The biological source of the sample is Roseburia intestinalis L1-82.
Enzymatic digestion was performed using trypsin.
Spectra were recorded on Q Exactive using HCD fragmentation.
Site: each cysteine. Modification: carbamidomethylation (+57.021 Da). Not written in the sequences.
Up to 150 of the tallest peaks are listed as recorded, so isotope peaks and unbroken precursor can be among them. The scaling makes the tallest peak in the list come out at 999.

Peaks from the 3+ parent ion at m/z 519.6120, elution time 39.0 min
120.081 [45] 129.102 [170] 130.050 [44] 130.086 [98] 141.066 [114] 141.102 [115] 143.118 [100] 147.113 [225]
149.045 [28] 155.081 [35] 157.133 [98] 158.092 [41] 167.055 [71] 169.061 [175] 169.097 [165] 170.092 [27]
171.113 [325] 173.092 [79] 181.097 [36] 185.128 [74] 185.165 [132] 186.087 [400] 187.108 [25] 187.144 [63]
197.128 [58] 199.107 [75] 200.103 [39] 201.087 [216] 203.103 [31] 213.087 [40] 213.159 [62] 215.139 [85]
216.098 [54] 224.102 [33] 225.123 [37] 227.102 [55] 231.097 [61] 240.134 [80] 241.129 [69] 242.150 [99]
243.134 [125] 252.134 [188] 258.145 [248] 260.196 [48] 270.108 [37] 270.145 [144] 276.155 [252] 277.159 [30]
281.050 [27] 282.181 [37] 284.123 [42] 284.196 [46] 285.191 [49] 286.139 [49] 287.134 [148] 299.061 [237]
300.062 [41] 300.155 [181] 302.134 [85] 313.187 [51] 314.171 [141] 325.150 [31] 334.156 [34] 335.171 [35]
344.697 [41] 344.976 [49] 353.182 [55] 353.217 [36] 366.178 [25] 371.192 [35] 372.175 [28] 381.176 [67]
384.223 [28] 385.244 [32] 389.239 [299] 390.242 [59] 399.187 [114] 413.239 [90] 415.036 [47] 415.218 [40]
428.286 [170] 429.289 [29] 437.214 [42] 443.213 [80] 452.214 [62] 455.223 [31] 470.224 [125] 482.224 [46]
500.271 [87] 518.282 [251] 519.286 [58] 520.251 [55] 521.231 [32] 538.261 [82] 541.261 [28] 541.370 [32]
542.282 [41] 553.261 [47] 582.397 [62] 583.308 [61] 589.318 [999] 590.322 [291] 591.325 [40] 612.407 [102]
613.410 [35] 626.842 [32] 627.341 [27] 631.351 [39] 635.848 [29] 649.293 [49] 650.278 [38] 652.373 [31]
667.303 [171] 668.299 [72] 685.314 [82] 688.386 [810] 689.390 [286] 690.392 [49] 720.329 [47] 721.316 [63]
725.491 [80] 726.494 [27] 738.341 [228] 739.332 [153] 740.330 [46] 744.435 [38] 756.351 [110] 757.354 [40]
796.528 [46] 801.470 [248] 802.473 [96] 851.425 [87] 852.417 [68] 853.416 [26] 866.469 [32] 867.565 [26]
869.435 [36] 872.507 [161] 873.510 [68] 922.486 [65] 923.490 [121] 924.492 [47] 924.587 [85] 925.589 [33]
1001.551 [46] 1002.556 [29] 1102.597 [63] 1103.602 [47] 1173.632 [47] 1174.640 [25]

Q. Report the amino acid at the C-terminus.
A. It is lysine (K).

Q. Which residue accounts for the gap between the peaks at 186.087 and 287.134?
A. That is a gap of 101.047, so it matches threonine (T) (residue mass 101.048).

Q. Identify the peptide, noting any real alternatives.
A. ANTPATEALVAELEK
Estimated probability: 99%

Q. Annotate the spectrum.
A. y1 = 147.113; y2 = 276.155; y3 = 389.239; y5 = 589.318; y6 = 688.386; y6^2 = 344.697; y7 = 801.470; y8 = 872.507; y9 = 1001.551; y10 = 1102.597; y11 = 1173.632; y12^2 = 635.848; b2 = 186.087; b3 = 287.134; b5 = 455.223; b7 = 685.314; b8 = 756.351; b9 = 869.435; y1-H2O = 129.102; y1-NH3 = 130.086; y2-H2O = 258.145; y4-H2O = 500.271; y12-H2O^2 = 626.842; b2-NH3 = 169.061; b3-NH3 = 270.108; b4-H2O = 366.178; b5-H2O = 437.214; b6-H2O = 538.261; b7-H2O = 667.303; b8-H2O = 738.341; b9-H2O = 851.425; a2 = 158.092; int. PA-CO = 141.102; int. VA-CO = 143.118; int. AT-H2O = 155.081; int. AL-CO = 157.133; int. PA = 169.097; int. VA = 171.113; int. AT = 173.092; int. TP-H2O = 181.097; int. AL = 185.128; int. LV-CO = 185.165; int. TP = 199.107; int. EA = 201.087; int. TE-CO = 203.103; int. TE-H2O = 213.087; int. LV = 213.159; int. EL-CO = 215.139; int. NT = 216.098; int. EL-H2O = 225.123; int. TE = 231.097; int. EL = 243.134; int. TPA-H2O = 252.134; int. TPA = 270.145; int. ATE-H2O = 284.123; int. ALV = 284.196; int. VAE = 300.155; int. ATE = 302.134; int. EAL = 314.171; int. TPAT = 371.192; int. ELE = 372.175; int. PATE = 399.187; int. EALV = 413.239; int. TEAL = 415.218; int. AELE = 443.213; int. PATEA = 470.224; int. PATEAL = 583.308; y2 isotope = 277.159; y3 isotope = 390.242; y5 isotope = 590.322; y5 2nd isotope = 591.325; y12-H2O^2 isotope = 627.341; y6 isotope = 689.390; y6 2nd isotope = 690.392; b8 isotope = 757.354; y7 isotope = 802.473; y8 isotope = 873.510; y9 isotope = 1002.556; y10 isotope = 1103.602; y11 isotope = 1174.640

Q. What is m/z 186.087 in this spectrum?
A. The ion b2 gives the peak at m/z 186.087; it corresponds to the first 2 residues (AN), charge 1+.

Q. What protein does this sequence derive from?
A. Pyruvate:ferredoxin oxidoreductase (nifJ, C7GD83), residues 929 to 943.

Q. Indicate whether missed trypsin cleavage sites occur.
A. No missed cleavages.